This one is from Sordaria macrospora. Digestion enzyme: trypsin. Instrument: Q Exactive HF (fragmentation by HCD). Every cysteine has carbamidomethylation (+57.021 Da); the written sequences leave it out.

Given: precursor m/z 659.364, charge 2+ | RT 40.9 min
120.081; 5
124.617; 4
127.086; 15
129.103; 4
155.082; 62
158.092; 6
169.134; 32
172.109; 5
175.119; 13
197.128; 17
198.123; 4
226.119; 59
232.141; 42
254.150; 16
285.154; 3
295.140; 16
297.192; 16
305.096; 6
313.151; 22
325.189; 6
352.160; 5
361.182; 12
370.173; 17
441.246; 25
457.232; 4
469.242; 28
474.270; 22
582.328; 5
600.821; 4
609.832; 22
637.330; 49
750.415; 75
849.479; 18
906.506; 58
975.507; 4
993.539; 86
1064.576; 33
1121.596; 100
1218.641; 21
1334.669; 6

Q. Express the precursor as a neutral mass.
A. Evaluating 2 × (m/z − 1.00728) gives 1316.713 Da.

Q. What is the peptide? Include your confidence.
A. VPGASGVLYLEGR (confidence 99%)

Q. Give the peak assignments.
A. 175.119 (y1), 232.141 (y2), 361.182 (y3), 474.270 (y4), 637.330 (y5), 750.415 (y6), 849.479 (y7), 906.506 (y8), 993.539 (y9), 1064.576 (y10), 1121.596 (y11), 1218.641 (y12), 609.832 (y12^2+), 197.128 (b2), 254.150 (b3), 325.189 (b4), 469.242 (b6), 158.092 (y1-17), 600.821 (y12-18^2+), 169.134 (a2), 297.192 (a4), 441.246 (a6), 127.086 (int(PG-28)), 155.082 (int(PG)), 226.119 (int(PGA)), 313.151 (int(PGAS)), 370.173 (int(PGASG))

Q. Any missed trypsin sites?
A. The peptide contains none.